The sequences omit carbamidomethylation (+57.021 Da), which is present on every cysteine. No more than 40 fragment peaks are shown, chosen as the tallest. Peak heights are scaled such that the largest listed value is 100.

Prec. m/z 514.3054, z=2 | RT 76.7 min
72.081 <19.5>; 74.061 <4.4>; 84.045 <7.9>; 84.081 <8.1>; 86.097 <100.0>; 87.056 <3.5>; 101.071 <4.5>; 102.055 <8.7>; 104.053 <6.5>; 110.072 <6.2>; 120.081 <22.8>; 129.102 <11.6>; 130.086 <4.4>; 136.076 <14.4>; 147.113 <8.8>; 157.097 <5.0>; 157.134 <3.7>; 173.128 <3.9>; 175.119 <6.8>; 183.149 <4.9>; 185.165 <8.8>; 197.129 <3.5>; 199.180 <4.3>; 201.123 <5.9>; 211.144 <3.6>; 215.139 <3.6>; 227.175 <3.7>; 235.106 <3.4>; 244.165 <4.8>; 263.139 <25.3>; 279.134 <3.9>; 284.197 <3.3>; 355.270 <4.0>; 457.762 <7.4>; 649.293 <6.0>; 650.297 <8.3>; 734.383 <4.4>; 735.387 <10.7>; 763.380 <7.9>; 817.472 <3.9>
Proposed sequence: LPSLLDIEK
Chance of being right: 0.90
PTMs: none | Molecular formula: C47H82N10O15 | Calculated mass: 1026.5961 Da | Precursor mass error: +0.1 ppm | Explained intensity: 44% | Bonds covered: 3 of 8 | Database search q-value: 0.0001 | Protein match: Dynein heavy chain (GL50803_00101138, A8BFS2) | Species: Giardia intestinalis
Assignments: [(147.113, "y1"), (817.472, "y7"), (457.762, "y8 2+"), (211.144, "b2"), (129.102, "y1-H2O"), (130.086, "y1-NH3"), (183.149, "a2"), (84.045, "imm. E-H2O"), (84.081, "imm. K-NH3"), (86.097, "imm. L/I"), (102.055, "imm. E")]

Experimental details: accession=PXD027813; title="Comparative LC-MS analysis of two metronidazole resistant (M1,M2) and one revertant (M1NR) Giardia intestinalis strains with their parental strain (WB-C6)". This one is from Giardia lamblia ATCC 50803. The sample: material: trophozoite cells; medium: TYI-S-33; strain: WB-C6; genotype: parental, metronidazole sensitive. Digestion protease: trypsin. Spectra were acquired by HCD fragmentation; the instrument was Q Exactive Plus.